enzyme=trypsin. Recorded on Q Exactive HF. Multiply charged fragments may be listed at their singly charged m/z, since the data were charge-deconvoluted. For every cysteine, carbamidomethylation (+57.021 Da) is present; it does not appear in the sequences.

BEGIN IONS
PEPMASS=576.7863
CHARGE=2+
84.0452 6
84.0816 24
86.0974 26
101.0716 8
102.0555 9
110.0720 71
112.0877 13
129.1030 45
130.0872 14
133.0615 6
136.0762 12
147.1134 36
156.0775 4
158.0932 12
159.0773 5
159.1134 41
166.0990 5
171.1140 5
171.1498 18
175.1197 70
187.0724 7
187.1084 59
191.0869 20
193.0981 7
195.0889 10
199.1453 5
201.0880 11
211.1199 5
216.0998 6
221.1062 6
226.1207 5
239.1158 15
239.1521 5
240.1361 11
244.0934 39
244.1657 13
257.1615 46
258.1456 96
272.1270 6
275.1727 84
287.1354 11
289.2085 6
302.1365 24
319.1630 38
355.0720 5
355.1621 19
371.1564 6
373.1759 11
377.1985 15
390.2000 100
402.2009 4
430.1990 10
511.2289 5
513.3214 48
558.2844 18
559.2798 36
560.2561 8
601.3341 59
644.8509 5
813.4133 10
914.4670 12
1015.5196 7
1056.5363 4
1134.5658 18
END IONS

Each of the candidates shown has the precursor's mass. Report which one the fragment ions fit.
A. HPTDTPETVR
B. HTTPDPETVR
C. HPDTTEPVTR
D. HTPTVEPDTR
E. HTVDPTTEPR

(B)
Matched b and y ions by option: 3 for A, 6 for B, 3 for C, 4 for D and 4 for E.

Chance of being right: 99%
Fragment assignments: y1+ = 175.12, y5+ = 601.33, y7+ = 813.41, y8+ = 914.47, y9+ = 1015.52, b2+ = 239.12, y1-NH3+ = 158.09, y2-NH3+ = 257.16, b2-H2O+ = 221.11, a2+ = 211.12, Imm-E-H2O = 84.05, Imm-E = 102.06, Imm-H = 110.07, Imm-R-NH3 = 112.09